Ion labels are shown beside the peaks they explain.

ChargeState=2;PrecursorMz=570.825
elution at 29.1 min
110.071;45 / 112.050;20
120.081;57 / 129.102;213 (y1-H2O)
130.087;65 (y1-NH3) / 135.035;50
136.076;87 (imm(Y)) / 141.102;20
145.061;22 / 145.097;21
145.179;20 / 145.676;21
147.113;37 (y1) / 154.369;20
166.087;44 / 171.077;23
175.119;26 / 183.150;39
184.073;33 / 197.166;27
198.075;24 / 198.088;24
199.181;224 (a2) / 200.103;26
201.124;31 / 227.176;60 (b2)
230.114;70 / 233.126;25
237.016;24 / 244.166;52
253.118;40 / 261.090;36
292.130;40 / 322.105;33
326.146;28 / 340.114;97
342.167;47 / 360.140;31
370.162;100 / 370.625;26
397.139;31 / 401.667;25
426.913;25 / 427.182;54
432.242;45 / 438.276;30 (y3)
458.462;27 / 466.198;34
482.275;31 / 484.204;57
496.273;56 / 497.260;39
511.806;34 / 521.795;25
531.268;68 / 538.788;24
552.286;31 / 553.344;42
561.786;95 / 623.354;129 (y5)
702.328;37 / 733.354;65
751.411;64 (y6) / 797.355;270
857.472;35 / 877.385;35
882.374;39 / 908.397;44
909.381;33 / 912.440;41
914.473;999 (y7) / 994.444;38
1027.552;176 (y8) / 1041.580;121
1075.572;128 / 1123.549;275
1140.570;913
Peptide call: IIYQGQYKK
Conf.: 0.99
Chemical formula: C54H85N13O14
Theoretical neutral mass: 1139.6339 Da
Intensity explained: 34%
Source protein: Integrator complex subunit 10 (INTS10, Q9NVR2)
Location: 456-464
Stretches of unproven order: G5-Q6, Y7-K8

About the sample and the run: Sample species: Homo sapiens. Conditions of this sample: material: primary tumor tissue (colon); clinical group: colorectal adenocarcinoma; extract: HLA class I peptides (W6/32 immunoprecipitation). Measurement was carried out with no protease digestion. Spectra were acquired on Orbitrap Ascend.